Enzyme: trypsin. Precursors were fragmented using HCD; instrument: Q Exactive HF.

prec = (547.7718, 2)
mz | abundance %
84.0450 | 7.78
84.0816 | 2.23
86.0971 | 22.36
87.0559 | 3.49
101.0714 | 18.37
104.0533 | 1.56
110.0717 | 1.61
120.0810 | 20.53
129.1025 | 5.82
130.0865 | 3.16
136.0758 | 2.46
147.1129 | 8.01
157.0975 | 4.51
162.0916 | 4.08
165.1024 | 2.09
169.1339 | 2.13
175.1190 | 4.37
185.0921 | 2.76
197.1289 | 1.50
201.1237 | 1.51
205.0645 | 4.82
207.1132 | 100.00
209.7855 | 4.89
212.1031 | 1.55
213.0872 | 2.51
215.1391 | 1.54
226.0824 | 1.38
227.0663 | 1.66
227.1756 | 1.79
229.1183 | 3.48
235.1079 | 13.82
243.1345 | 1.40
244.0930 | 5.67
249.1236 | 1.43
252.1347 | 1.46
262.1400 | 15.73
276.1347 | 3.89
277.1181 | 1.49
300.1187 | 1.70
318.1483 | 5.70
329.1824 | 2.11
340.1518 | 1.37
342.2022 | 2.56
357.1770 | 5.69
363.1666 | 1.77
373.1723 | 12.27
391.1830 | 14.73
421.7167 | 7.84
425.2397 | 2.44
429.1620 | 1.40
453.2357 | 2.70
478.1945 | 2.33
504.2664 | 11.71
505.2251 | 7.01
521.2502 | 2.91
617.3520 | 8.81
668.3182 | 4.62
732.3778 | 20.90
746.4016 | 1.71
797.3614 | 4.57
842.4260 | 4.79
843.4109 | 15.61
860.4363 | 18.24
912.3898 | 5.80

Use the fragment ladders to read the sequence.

For precursor m/z 547.7718 and charge 2+: neutral mass 1093.529 Da.

y series (read from the C-terminus; start 19.018, water plus a proton):
y1 147.1129: +128.0951 = K
y2 262.1400: +115.0271 = D
y3 391.1830: +129.0430 = E
y4 504.2664: +113.0834 = L/I
y5 617.3520: +113.0856 = L/I
y6 732.3778: +115.0258 = D
y7 860.4363: +128.0585 = Q
Beyond the last y ion, up to the whole peptide (MH+): 234.10 = a gap, perhaps A + Y, or F + S, or H + P

b ladder, starting at 1.007 for a proton, read from the N-terminus:
b2 235.1079: +234.1006 = a gap, perhaps A + Y, or F + S, or H + P
b3 363.1666: +128.0587 = Q
b4 478.1945: +115.0279 = D

Partial sequence: {234.1006}QDLLEDK. L is written for L/I.

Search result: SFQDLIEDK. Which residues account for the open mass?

234.1006 Da is SF, whose residues add up to 234.100.
Its calculated mass is 1093.529 Da, and the precursor gives 1093.529.

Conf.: 99%
Interpreted peaks: 147.1129: y1 +K | 262.1400: y2 +D | 391.1830: y3 +E | 504.2664: y4 +I | 617.3520: y5 +L | 732.3778: y6 +D | 860.4363: y7 +Q | 235.1079: b2 +SF | 363.1666: b3 +Q | 478.1945: b4 +D | 129.1025: y1-H2O | 130.0865: y1-NH3 | 373.1723: y3-H2O | 842.4260: y7-H2O | 843.4109: y7-NH3 | 421.7167: y7-H2O 2+ | 207.1132: a2 | 201.1237: internal DL-CO | 215.1391: internal IE-CO | 227.1756: internal LI | 229.1183: internal DL | 243.1345: internal IE | 244.0930: internal QD | 276.1347: internal FQ | 342.2022: internal DLI | 357.1770: internal QDL | 84.0450: immonium E-H2O | 84.0816: immonium K-NH3 | 86.0971: immonium L/I | 101.0714: immonium Q | 120.0810: immonium F